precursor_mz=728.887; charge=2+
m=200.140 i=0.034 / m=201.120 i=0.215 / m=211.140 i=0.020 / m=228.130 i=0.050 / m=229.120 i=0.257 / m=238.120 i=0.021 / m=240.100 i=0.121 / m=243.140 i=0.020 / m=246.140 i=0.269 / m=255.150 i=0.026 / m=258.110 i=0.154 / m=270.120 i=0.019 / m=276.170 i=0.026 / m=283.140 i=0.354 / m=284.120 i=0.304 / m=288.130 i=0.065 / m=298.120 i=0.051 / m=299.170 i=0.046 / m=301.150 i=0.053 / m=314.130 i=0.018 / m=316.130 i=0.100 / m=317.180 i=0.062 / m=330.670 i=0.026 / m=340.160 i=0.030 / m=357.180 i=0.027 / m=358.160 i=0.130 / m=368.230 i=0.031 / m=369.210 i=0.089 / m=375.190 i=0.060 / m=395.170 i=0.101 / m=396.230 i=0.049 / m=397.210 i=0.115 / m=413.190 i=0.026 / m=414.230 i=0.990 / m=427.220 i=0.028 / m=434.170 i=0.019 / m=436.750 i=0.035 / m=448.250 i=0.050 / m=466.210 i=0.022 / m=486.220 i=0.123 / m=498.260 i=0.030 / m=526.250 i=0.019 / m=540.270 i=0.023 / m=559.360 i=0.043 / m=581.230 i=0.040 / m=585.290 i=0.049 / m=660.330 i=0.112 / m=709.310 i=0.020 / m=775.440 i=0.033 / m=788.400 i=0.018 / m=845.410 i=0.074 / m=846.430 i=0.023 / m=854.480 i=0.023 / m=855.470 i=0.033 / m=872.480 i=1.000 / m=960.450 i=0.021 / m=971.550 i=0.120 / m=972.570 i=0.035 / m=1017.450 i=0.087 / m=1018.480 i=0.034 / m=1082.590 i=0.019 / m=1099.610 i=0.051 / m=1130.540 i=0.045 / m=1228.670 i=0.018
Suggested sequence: DLEQVPSELAVTR - 0.99
PTMs: none | Elemental formula: C62H105N17O23 | Calculated monoisotopic mass: 1455.7569 Da | Share of listed intensity explained: 36% | Cleavages seen: 7 of 12 | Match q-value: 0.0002
Explained peaks: y2 (276.17); y5 (559.36); y7 (775.44); y8 (872.48); y8^2+ (436.75); y9 (971.55); y10 (1099.61); y11 (1228.67); b2 (229.12); b3 (358.16); b4 (486.22); b5 (585.29); y8-H2O (854.48); y8-NH3 (855.47); y10-NH3 (1082.59); a2 (201.12); internal-EQV (357.18); internal-PSEL (427.22); internal-PSELA (498.26)

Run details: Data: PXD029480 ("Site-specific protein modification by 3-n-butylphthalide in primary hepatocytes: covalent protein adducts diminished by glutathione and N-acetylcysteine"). Derived from Rattus norvegicus. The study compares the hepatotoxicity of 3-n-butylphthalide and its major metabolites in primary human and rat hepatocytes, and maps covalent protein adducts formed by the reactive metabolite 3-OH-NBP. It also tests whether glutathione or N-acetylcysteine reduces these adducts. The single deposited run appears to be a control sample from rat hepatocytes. Cleavage enzyme: trypsin. For these measurements the instrument was Q Exactive HF-X.